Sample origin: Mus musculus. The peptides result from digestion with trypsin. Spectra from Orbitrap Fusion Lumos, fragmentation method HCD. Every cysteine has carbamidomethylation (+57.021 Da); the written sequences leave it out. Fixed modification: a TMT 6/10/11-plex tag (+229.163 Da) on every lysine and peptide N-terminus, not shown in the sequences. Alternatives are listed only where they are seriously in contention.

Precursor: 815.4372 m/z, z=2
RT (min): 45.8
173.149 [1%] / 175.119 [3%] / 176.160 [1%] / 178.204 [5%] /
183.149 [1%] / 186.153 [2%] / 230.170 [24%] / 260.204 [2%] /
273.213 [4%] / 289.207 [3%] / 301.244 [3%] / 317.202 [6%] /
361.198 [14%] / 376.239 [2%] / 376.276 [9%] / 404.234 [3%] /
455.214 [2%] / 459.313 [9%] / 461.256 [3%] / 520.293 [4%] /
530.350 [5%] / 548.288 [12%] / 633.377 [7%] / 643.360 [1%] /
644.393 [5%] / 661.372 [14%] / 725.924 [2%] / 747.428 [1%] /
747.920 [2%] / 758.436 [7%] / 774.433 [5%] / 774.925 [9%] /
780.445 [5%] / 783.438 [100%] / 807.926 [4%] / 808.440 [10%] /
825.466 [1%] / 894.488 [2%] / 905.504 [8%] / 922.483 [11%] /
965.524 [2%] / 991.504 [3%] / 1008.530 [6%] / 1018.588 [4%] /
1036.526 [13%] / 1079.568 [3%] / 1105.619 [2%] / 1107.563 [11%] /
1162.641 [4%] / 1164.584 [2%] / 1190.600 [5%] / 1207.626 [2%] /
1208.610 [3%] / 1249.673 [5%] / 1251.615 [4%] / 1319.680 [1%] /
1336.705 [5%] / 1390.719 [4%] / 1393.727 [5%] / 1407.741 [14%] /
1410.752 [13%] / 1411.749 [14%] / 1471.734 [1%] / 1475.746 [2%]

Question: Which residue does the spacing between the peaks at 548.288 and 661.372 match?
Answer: Between the peaks lies a gap of 113.084, matching leucine or isoleucine (L/I), for which the residue mass is 113.084.

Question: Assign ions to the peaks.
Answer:
* 376.276 = y1
* 317.202 = b1
* 404.234 = b2
* 461.256 = b3
* 548.288 = b4
* 661.372 = b5
* 808.440 = b6
* 922.483 = b7
* 1036.526 = b8
* 1107.563 = b9
* 459.313 = y2-CH4SO
* 530.350 = y3-CH4SO
* 644.393 = y4-CH4SO
* 758.436 = y5-CH4SO
* 905.504 = y6-CH4SO
* 1018.588 = y7-CH4SO
* 1105.619 = y8-CH4SO
* 1162.641 = y9-CH4SO
* 1249.673 = y10-CH4SO
* 643.360 = b5-H2O
* 1190.600 = b10-CH4SO
* 289.207 = a1
* 376.239 = a2
* 520.293 = a4
* 633.377 = a5
* 780.445 = a6
* 894.488 = a7
* 1008.530 = a8
* 1079.568 = a9
* 783.438 = p-CH4SO 2+
* 230.170 = whole tag

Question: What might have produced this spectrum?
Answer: {"SSGSLFNNAM[Oxidation]K": 0.99}